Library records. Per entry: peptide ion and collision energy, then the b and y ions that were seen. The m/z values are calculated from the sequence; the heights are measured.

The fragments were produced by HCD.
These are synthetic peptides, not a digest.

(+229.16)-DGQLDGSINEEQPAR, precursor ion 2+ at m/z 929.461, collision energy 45
<peaks>
175.1190	95% (y1)
246.1561	5% (y2)
343.2088	38% (y3)
345.1971	83% (b1)
402.2186	47% (b2)
471.2674	32% (y4)
530.2772	100% (b3)
600.3100	18% (y5)
643.3613	32% (b4)
729.3526	7% (y6)
758.3882	42% (b5)
815.4097	12% (b6)
843.3955	6% (y7)
902.4417	16% (b7)
1015.5258	5% (b8)
1100.5331	43% (y10)
1215.5601	7% (y11)
</peaks>

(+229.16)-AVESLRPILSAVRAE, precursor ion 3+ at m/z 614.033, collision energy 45
<peaks>
148.0604	29% (y1)
219.0975	22% (y2)
301.2073	62% (b1)
375.1987	16% (y3)
400.2757	48% (b2)
443.2714	35% (b6^2)
474.2671	6% (y4)
491.7978	3% (b7^2)
529.3184	87% (b3)
545.3042	15% (y5)
548.3398	20% (b8^2)
556.3328	5% (y10^2)
604.8818	15% (b9^2)
612.8748	4% (y11^2)
616.3503	100% (b4)
632.3362	45% (y6)
648.3979	43% (b10^2)
656.3908	16% (y12^2)
683.9164	36% (b11^2)
720.9121	6% (y13^2)
729.4344	25% (b5)
733.4506	14% (b12^2)
745.4203	49% (y7)
770.4463	7% (y14^2)
858.5043	14% (y8)
955.5571	84% (y9)
</peaks>

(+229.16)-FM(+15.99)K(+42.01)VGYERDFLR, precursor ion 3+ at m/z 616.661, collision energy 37
<peaks>
175.1190	100% (y1)
288.2030	9% (y2)
347.6934	7% (b3^2)
353.7034	28% (y5^2)
377.2386	22% (b1)
435.2714	77% (y3)
499.7563	4% (y7^2)
528.2671	10% (y8^2)
550.2984	17% (y4)
577.8013	8% (y9^2)
662.8541	15% (y10^2)
694.3796	15% (b3)
707.3553	24% (b9^2)
780.8895	11% (b10^2)
837.4316	7% (b11^2)
850.4694	6% (b5)
1013.5328	6% (b6)
</peaks>

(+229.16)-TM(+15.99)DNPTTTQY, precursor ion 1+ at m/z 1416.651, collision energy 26
<peaks>
331.2179	6% (b1)
478.2533	7% (b2)
593.2802	100% (b3)
707.3232	95% (b4)
710.3356	25% (y6)
804.3759	11% (b5)
824.3785	13% (y7)
905.4236	41% (b6)
1006.4713	68% (b7)
1086.4408	5% (y9)
1107.5189	59% (b8)
1235.5775	82% (b9)
</peaks>

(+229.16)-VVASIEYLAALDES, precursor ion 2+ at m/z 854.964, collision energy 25
<peaks>
329.2386	4% (b1)
428.3070	7% (b2)
499.3441	9% (b3)
534.2406	16% (y5)
586.3762	9% (b4)
605.2777	11% (y6)
699.4603	22% (b5)
718.3618	4% (y7)
828.5028	98% (b6)
991.5662	100% (b7)
1104.6503	62% (b8)
1175.6874	71% (b9)
</peaks>

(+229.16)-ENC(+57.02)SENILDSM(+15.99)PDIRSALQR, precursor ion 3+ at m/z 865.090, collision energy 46
<peaks>
175.1190	60% (y1)
303.1775	7% (y2)
359.2128	35% (b1)
365.7196	6% (y6^2)
416.2616	7% (y3)
422.2616	100% (y7^2)
473.2557	23% (b2)
487.2987	14% (y4)
528.3015	5% (y9^2)
574.3307	35% (y5)
633.2864	24% (b3)
720.3184	20% (b4)
843.5159	4% (y7)
849.3610	34% (b5)
963.4039	47% (b6)
1076.4880	5% (b7)
1304.5990	3% (b9)
</peaks>

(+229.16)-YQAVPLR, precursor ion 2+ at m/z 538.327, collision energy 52
<peaks>
175.1190	100% (y1)
288.2030	4% (y2)
385.2558	23% (y3)
393.2336	42% (b1)
484.3242	3% (y4)
521.2921	81% (b2)
555.3613	4% (y5)
592.3292	45% (b3)
683.4199	2% (y6)
691.3976	6% (b4)
</peaks>

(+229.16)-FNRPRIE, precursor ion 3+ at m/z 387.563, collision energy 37
<peaks>
148.0604	26% (y1)
257.6528	6% (y4^2)
261.1445	8% (y2)
324.1950	35% (b3^2)
335.7034	5% (y5^2)
372.7213	14% (b4^2)
377.2386	72% (b1)
392.7249	11% (y6^2)
417.2456	15% (y3)
450.7719	7% (b5^2)
491.2816	26% (b2)
514.2984	100% (y4)
744.4354	6% (b4)
</peaks>

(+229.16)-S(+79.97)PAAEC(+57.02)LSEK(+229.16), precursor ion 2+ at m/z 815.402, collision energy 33
<peaks>
376.2757	24% (y1)
397.1686	100% (b1)
505.3183	10% (y2)
565.2584	11% (b3)
592.3503	19% (y3)
617.3210	7% (y9^2)
636.2955	9% (b4)
705.4344	9% (y4)
765.3381	8% (b5)
865.4651	17% (y5)
925.3688	1% (b6)
994.5077	10% (y6)
1038.4529	1% (b7)
1065.5448	10% (y7)
1136.5819	2% (y8)
1233.6346	47% (y9)
1254.5275	1% (b9)
</peaks>

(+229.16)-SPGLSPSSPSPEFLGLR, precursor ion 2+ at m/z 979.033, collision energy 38
<peaks>
175.1190	24% (y1)
288.2030	4% (y2)
317.2022	100% (b1)
345.2245	8% (y3)
458.3085	8% (y4)
471.2765	29% (b3)
584.3605	40% (b4)
605.3770	36% (y5)
643.8406	2% (y12^2)
671.3926	41% (b5)
734.4196	2% (y6)
820.9358	8% (y16^2)
831.4723	19% (y7)
855.4774	8% (b7)
918.5043	5% (y8)
942.5094	18% (b8)
1015.5571	40% (y9)
1102.5891	12% (y10)
1126.5941	12% (b10)
1189.6212	10% (y11)
1286.6740	65% (y12)
1352.6896	4% (b12)
1373.7059	28% (y13)
1486.7900	6% (y14)
1543.8115	7% (y15)
1640.8643	30% (y16)
</peaks>